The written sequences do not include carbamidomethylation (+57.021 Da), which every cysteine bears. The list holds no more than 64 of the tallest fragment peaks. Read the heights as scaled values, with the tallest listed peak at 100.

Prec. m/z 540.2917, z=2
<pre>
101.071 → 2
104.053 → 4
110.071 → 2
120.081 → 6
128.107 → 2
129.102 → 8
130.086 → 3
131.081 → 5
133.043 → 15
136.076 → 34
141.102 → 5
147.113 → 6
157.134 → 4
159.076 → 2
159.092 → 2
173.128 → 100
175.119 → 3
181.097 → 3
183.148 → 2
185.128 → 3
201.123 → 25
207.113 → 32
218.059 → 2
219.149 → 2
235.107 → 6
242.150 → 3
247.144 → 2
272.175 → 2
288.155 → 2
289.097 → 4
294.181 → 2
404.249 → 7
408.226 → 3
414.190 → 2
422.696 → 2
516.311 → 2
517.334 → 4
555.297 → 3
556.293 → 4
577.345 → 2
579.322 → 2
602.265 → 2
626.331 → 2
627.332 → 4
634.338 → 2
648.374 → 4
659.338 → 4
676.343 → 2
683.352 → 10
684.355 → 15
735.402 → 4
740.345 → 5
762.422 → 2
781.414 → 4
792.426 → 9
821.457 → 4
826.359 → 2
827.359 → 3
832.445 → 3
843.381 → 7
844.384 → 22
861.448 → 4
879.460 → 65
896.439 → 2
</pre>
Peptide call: SISGSMIGSIK
Confidence: secure
Mods: none
Formula: C45H82N12O16S
Bond coverage: 7 of 10
Residues the ladder does not order: S1-I2, G8-I10
Peak identities: y1 (147.113); y4 (404.249); y5 (517.334); y6 (648.374); y7 (735.402); y8 (792.426); y9 (879.460); b2 (201.123); b3 (288.155); y1-H2O (129.102); y1-NH3 (130.086); y9-H2O (861.448); a2 (173.128); Imm-M (104.053)
Probably co-isolated: AYCGAFNFK, charge 2, m/z 539.24; its peaks: b2 (235.107); y2 (294.181); y3 (408.226); y5 (626.331); y6 (683.352); y7 (843.381)

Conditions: Digestion protease: trypsin. Peptides were fragmented with HCD and the spectra were recorded on Orbitrap Exploris 480.